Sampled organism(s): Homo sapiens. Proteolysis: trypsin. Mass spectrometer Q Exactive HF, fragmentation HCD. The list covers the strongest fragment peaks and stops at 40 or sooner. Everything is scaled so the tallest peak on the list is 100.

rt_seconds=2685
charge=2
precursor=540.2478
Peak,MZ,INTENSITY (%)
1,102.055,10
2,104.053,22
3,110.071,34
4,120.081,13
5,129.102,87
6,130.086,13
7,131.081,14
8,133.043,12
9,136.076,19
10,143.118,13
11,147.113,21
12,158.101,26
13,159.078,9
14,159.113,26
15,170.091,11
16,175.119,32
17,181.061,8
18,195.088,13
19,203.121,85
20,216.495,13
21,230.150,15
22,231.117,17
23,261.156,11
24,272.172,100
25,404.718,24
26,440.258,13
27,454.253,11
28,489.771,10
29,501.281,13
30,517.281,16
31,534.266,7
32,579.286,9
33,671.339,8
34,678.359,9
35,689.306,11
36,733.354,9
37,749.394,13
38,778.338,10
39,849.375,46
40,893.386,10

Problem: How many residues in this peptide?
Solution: The peptide is 9 residues long.

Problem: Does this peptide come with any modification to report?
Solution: Yes, the peptide bears carbamidomethylation on C6.

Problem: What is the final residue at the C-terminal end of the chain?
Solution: K = lysine.

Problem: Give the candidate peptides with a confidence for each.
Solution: MVADEC(+57.02)LNK
How sure: confident, 99%

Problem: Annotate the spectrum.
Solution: 102.055 [imm(E)], 104.053 [imm(M)], 129.102 [y1-H2O], 130.086 [y1-NH3], 133.043 [imm(C(cam))], 147.113 [y1], 203.121 [a2], 231.117 [b2], 261.156 [y2], 534.266 [y4], 778.338 [y6], 849.375 [y7]

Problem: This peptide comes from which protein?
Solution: Huntingtin (HTT, P42858), residues 145 to 153.